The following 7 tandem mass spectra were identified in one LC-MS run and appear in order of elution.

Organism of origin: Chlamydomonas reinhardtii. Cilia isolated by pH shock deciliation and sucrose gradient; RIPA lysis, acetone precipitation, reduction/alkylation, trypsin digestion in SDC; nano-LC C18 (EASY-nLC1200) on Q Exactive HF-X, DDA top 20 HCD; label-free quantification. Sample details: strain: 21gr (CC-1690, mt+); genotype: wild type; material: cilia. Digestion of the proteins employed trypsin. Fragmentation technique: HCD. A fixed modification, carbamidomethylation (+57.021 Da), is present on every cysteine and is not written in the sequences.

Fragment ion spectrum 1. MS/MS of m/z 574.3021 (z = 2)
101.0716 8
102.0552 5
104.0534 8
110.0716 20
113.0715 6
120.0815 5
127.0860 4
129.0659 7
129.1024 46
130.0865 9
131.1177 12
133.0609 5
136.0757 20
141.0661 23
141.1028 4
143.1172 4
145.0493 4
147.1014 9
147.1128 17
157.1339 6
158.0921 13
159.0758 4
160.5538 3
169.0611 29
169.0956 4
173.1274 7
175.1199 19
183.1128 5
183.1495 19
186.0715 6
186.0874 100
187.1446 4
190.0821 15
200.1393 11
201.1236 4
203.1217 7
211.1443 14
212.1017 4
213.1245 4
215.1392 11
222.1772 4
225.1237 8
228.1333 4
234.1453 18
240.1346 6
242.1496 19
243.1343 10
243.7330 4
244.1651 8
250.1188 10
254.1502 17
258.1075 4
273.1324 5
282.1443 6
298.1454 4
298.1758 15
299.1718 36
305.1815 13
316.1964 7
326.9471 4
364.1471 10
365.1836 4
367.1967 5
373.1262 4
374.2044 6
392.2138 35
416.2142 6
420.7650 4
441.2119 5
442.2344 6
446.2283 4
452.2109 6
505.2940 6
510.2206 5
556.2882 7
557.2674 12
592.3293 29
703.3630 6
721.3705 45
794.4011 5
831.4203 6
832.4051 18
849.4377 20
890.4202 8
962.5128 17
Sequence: ANLQESISASK
ID confidence: 0.99
Assigned peaks: 101.07 imm(Q), 102.06 imm(E), 129.10 y1-H2O, 130.09 y1-NH3, 141.07 int(SA-H2O), 147.11 y1, 158.09 a2, 159.08 int(SA), 169.06 b2-NH3, 173.13 int(SI-CO), 183.11 int(SI-H2O), 186.09 b2, 200.14 int(NL-CO), 201.12 int(SI), 228.13 int(NL), 234.15 y2, 242.15 int(LQ), 258.11 int(QE), 282.14 b3-NH3, 299.17 b3, 305.18 y3, 374.20 y4-H2O, 392.21 y4, 416.21 y8-H2O^2, 505.29 y5, 592.33 y6, 703.36 y7-H2O, 721.37 y7, 831.42 y8-H2O, 832.41 y8-NH3, 849.44 y8, 962.51 y9

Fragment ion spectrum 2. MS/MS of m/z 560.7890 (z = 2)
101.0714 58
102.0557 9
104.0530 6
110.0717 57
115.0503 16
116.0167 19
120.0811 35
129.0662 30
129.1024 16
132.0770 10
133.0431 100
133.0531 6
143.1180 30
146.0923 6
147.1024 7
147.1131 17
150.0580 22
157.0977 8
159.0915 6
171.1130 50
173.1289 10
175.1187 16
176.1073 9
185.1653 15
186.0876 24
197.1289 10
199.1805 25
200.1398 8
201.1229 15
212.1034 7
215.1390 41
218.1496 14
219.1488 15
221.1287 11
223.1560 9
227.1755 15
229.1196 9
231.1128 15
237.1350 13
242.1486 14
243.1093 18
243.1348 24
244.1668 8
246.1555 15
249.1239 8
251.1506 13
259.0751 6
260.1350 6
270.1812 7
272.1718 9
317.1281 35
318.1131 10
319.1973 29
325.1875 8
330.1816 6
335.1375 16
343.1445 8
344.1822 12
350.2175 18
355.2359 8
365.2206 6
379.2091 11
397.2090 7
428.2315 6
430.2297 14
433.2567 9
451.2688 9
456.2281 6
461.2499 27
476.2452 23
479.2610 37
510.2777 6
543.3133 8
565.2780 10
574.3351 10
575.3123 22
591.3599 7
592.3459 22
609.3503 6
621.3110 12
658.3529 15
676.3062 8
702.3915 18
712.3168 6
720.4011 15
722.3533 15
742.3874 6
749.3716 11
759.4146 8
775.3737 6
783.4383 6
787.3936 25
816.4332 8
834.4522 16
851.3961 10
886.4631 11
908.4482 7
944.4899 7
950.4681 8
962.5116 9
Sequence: VAVEM[+15.9949]VTEAR
ID confidence: 0.90
Assigned peaks: 102.06 imm(E), 104.05 imm(M), 143.12 a2, 171.11 b2, 175.12 y1, 246.16 y2, 270.18 b3, 476.25 y4, 575.31 y5, 658.35 y6-CH4SO, 722.35 y6, 787.39 y7-CH4SO, 851.40 y7, 886.46 y8-CH4SO, 950.47 y8

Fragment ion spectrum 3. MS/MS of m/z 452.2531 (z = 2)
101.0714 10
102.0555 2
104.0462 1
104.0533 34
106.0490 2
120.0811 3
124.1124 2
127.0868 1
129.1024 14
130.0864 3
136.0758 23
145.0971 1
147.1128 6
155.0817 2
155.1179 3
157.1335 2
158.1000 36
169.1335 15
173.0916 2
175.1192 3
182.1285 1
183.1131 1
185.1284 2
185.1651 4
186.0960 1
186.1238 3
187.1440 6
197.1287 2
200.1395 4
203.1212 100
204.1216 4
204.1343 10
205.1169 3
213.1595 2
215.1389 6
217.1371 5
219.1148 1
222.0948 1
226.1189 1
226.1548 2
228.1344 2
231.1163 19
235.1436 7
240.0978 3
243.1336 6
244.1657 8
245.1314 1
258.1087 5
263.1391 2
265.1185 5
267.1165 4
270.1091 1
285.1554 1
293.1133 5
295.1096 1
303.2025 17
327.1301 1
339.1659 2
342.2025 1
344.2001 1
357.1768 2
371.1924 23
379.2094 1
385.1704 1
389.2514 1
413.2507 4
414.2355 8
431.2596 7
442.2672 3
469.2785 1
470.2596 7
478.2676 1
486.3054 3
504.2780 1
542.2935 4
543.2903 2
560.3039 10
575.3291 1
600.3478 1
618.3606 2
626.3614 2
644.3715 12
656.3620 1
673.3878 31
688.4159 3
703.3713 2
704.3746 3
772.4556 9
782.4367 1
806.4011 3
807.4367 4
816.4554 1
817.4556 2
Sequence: MVLEQVGK
ID confidence: 0.99
Assigned peaks: 101.07 imm(Q), 102.06 imm(E), 104.05 imm(M), 129.10 y1-H2O, 130.09 y1-NH3, 147.11 y1, 185.17 int(VL-CO), 186.12 y2-H2O, 200.14 int(QV-CO), 203.12 a2, 204.13 y2, 213.16 int(VL), 215.14 int(LE-CO), 228.13 int(QV), 231.12 b2, 240.10 int(EQ-H2O), 243.13 int(LE), 258.11 int(EQ), 285.16 int(QVG), 303.20 y3, 339.17 int(EQV-H2O), 342.20 int(VLE), 344.20 b3, 357.18 int(EQV), 371.19 int(LEQ), 413.25 y4-H2O, 414.24 y4-NH3, 431.26 y4, 470.26 int(VLEQ), 542.29 y5-H2O, 560.30 y5, 656.36 y6-NH3, 673.39 y6, 772.46 y7
Another precursor seems to contribute: LMYEIAQDNKK/3 at m/z 451.57, with 245.13 b2, 389.25 y3, 504.28 y4, 703.37 y6, 816.46 y7

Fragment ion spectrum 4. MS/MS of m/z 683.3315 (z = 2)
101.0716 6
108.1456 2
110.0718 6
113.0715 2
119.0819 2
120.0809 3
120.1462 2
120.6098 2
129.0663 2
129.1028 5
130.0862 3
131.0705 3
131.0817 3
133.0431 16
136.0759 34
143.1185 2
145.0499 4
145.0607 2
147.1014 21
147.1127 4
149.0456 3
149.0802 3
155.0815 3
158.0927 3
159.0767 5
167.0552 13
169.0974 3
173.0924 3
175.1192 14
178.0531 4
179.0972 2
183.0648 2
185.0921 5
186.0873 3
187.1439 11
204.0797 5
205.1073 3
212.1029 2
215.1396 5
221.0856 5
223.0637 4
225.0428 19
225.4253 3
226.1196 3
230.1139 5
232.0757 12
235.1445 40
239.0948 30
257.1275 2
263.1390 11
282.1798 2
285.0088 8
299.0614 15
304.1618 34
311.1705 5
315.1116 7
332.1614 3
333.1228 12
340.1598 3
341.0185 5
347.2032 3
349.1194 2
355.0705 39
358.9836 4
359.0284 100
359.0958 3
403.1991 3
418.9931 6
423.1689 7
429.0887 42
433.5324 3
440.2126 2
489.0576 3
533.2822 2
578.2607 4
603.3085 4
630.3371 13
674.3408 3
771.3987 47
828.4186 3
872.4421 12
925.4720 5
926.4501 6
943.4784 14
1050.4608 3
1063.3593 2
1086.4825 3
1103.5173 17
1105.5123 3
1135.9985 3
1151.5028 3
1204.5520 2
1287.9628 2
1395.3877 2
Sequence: YVCATPALADER
ID confidence: 0.99
Assigned peaks: 133.04 imm(C(cam)), 136.08 imm(Y), 158.09 y1-NH3, 175.12 y1, 235.14 a2, 263.14 b2, 282.18 int(PAL), 304.16 y2, 315.11 int(CAT-H2O), 333.12 int(CAT), 423.17 b3, 603.31 y5, 674.34 y6, 771.40 y7, 872.44 y8, 925.47 y9-H2O, 926.45 y9-NH3, 943.48 y9, 1086.48 y10-NH3, 1103.52 y10

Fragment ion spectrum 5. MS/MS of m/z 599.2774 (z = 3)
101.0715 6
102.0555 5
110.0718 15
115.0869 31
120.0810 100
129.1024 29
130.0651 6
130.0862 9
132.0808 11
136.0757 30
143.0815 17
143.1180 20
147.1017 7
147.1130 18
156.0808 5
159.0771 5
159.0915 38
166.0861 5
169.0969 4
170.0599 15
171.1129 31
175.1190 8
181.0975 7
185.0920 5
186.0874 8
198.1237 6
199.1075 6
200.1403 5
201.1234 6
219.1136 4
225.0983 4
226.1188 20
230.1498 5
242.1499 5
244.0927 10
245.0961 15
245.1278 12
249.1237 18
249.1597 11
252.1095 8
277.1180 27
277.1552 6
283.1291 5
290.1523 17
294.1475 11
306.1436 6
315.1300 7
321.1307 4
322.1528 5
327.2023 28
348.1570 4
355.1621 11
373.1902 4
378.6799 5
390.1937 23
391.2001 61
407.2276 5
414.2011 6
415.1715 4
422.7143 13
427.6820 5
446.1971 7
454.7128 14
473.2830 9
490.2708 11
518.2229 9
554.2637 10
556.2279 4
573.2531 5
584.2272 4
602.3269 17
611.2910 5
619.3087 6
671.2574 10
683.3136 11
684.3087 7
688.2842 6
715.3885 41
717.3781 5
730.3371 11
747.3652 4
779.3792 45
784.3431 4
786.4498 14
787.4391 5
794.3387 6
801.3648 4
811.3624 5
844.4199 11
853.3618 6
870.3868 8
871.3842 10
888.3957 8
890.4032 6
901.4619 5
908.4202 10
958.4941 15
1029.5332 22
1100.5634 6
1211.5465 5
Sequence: WYNHSLSPQEYPM[+15.9949]K
ID confidence: 0.99
Assigned peaks: 101.07 imm(Q), 102.06 imm(E), 110.07 imm(H), 129.10 y1-H2O, 130.09 y1-NH3, 136.08 imm(Y), 147.11 y1, 159.09 imm(W), 230.15 y2-CH4SO, 277.12 y2-NH3, 294.15 y2, 322.15 a2, 327.20 y3-CH4SO, 355.16 int(PQE), 373.19 y3-H2O, 391.20 y3, 415.17 int(YNH), 422.71 y7-CH4SO^2, 446.20 y7-NH3^2, 454.71 y7^2, 518.22 int(PQEY), 554.26 y4, 584.23 b4-NH3, 619.31 y5-CH4SO, 671.26 b5-NH3, 683.31 y5, 688.28 b5, 747.37 y6-CH4SO, 784.34 b6-NH3, 794.34 y6-NH3, 801.36 b6, 811.36 y6, 844.42 y7-CH4SO, 870.39 b7-H2O, 871.38 b7-NH3, 888.40 b7, 890.40 y7-H2O, 908.42 y7

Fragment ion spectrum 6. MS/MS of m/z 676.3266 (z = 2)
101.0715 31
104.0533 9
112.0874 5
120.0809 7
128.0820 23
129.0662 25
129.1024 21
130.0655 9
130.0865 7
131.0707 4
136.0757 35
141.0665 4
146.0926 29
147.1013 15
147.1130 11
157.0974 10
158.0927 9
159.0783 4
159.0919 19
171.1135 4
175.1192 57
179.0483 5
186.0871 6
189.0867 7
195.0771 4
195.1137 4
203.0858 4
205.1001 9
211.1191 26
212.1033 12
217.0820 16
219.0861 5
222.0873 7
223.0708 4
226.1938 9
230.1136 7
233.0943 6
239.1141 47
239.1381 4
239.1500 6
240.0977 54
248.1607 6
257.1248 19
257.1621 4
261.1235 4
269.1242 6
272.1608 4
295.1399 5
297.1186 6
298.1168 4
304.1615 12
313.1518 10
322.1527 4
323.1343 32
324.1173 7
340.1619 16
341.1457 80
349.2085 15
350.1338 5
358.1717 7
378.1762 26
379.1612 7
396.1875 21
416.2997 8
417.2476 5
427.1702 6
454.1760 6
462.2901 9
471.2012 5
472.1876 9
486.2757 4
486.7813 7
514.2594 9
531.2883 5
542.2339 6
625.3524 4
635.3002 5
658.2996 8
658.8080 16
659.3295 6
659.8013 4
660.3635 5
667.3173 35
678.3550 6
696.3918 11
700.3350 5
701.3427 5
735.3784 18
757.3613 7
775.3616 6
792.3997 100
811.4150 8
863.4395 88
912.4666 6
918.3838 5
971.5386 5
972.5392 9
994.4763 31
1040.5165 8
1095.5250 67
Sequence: QQTMAGGFNIER
ID confidence: 0.99
Assigned peaks: 101.07 a1, 104.05 imm(M), 112.09 imm(R-NH3), 120.08 imm(F), 129.07 int(AG), 158.09 y1-NH3, 175.12 y1, 186.09 int(AGG), 203.09 int(MA), 205.10 int(TM-CO), 212.10 int(QT-H2O), 230.11 int(QT), 233.09 int(TM), 239.11 b2-H2O, 240.10 b2-NH3, 257.12 b2, 304.16 y2, 340.16 b3-H2O, 341.15 b3-NH3, 358.17 b3, 417.25 y3, 471.20 b4-H2O, 472.19 b4-NH3, 514.26 y4-NH3, 531.29 y4, 542.23 b5-H2O, 667.32 precursor-H2O^2, 678.36 y5, 735.38 y6, 792.40 y7, 863.44 y8, 918.38 b9-NH3, 994.48 y9, 1095.53 y10
Another precursor seems to contribute: KQQEWGTQGATDAYLTTK/3 at m/z 676.00, with 147.11 y1, 248.16 y2, 257.16 b2, 349.21 y3, 462.29 y4, 625.35 y5, 696.39 y6, 757.36 b6, 811.42 y7, 912.47 y8

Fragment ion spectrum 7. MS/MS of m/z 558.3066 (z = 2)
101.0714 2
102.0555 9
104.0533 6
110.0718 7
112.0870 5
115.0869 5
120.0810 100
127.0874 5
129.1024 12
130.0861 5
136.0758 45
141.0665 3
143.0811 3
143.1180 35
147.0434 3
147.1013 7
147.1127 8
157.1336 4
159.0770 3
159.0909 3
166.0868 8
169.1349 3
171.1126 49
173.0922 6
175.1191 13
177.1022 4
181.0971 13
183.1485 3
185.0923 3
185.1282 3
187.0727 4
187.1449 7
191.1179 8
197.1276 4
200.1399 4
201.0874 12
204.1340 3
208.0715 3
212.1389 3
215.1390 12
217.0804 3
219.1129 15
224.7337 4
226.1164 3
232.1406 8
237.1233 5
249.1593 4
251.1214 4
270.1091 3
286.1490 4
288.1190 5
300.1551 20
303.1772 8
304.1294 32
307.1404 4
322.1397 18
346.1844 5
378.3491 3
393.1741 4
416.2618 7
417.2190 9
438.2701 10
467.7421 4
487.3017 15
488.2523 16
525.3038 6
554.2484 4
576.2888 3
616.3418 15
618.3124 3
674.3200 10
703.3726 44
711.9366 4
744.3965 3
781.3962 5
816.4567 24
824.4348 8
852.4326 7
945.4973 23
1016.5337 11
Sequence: VAELSEALAGR
ID confidence: 0.99
Assigned peaks: 102.06 imm(E), 112.09 imm(R-NH3), 143.12 a2, 171.11 b2, 175.12 y1, 232.14 y2, 270.11 int(SEA-H2O), 286.15 y3-NH3, 288.12 int(SEA), 300.16 b3, 303.18 y3, 416.26 y4, 487.30 y5, 616.34 y6, 703.37 y7, 816.46 y8, 945.50 y9, 1016.53 y10